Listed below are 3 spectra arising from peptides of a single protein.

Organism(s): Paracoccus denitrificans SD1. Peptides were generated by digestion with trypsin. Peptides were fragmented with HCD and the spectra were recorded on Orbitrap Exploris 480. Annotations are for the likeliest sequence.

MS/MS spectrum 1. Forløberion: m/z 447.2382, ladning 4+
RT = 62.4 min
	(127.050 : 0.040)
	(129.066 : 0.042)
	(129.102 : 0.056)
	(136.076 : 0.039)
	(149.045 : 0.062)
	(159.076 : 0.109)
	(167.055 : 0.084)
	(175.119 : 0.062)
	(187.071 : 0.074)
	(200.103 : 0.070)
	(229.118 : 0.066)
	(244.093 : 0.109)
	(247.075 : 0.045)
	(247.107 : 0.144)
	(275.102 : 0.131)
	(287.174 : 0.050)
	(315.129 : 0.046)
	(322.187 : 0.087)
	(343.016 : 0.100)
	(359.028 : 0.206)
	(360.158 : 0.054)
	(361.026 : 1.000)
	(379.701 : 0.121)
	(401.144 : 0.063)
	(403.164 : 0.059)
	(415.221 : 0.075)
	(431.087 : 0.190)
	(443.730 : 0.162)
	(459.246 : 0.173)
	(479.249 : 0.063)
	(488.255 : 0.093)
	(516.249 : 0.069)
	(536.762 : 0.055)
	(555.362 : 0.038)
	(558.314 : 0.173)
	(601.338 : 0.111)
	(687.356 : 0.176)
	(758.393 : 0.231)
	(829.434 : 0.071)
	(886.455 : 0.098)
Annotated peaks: y1 = 175.119, int AGA = 200.103, int DAG = 244.093, int DAGA = 315.129, y2 = 322.187, int DMI = 360.158, y6++ = 379.701, y8++ = 443.730, y3 = 459.246, b4 = 488.255, y10++ = 536.762, y4 = 558.314, b5 = 601.338, y5 = 687.356, y6 = 758.393, y8 = 886.455
Rank 1: IKDMILDAGAAEVHFR (secure, 99%)

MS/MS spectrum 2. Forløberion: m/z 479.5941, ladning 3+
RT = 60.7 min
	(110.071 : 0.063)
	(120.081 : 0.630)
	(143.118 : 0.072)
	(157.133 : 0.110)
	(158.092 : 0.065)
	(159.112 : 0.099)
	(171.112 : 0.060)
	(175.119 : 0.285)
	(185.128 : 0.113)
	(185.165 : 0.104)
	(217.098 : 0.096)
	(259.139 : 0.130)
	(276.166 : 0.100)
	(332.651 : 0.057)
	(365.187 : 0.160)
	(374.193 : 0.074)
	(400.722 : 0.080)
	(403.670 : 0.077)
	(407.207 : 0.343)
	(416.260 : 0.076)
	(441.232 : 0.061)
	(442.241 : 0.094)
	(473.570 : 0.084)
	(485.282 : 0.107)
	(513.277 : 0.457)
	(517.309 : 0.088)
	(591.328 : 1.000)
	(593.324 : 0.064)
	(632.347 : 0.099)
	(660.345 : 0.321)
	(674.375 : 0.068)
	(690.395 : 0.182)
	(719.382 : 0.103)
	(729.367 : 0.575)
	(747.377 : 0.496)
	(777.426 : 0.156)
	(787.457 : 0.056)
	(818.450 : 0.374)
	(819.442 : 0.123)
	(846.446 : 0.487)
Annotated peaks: b2-NH3++ = 120.081, int IA-CO = 157.133, y1-NH3 = 158.092, y1 = 175.119, int IA = 185.128, y2-NH3 = 259.139, y2 = 276.166, b7-H2O++ = 365.187, b7++ = 374.193, y3 = 407.207, b4 = 442.241, a5 = 485.282, b5 = 513.277, y5 = 591.328, a6 = 632.347, b6 = 660.345, y6 = 690.395, a7 = 719.382, b7-H2O = 729.367, b7 = 747.377, y7 = 777.426, a8 = 818.450, b8 = 846.446
Rank 1: RVEGAFSVIAMTR (secure, 99%)

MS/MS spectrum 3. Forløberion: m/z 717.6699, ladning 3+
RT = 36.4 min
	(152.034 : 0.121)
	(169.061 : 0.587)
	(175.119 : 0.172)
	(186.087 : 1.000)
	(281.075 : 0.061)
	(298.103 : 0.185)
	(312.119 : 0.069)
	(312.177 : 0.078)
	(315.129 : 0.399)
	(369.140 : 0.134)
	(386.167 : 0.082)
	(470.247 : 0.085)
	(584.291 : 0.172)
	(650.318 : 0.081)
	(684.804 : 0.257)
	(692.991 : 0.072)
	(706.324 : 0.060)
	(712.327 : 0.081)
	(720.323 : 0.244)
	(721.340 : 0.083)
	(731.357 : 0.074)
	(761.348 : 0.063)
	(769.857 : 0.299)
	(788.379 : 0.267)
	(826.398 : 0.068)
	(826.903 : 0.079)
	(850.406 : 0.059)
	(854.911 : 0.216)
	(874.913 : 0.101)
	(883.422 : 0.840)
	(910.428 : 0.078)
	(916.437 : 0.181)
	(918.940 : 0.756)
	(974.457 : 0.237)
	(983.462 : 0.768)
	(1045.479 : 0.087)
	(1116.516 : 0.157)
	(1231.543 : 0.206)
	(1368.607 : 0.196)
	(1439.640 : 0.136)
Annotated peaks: b2-NH3 = 169.061, y1 = 175.119, b2 = 186.087, b3-NH3 = 298.103, y2 = 312.177, b3 = 315.129, b4-NH3 = 369.140, b4 = 386.167, y4 = 470.247, y5 = 584.291, y12++ = 684.804, y13++ = 720.323, y6 = 731.357, y14-NH3++ = 761.348, y14++ = 769.857, y7 = 788.379, y15++ = 826.398, y15++ iso1 = 826.903, y16++ = 854.911, y17-NH3++ = 874.913, y17++ = 883.422, y18-NH3++ = 910.428, y8 = 916.437, y18++ = 918.940, y19-H2O++ = 974.457, y19++ = 983.462, y9 = 1045.479, y10 = 1116.516, y11 = 1231.543, y12 = 1368.607, y13 = 1439.640
Rank 1: GQEAGGIVAHDAEQGFNSAHR (secure, 99%)

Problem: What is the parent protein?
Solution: Amidophosphoribosyltransferase (purF, A1B911).

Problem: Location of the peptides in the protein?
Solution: GQEAGGIVAHDAEQGFNSAHR (45-65), RVEGAFSVIAMTR (175-187), IKDMILDAGAAEVHFR (380-395).

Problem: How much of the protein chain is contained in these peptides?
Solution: The peptides include 50 of the 499 residues of the protein (10%).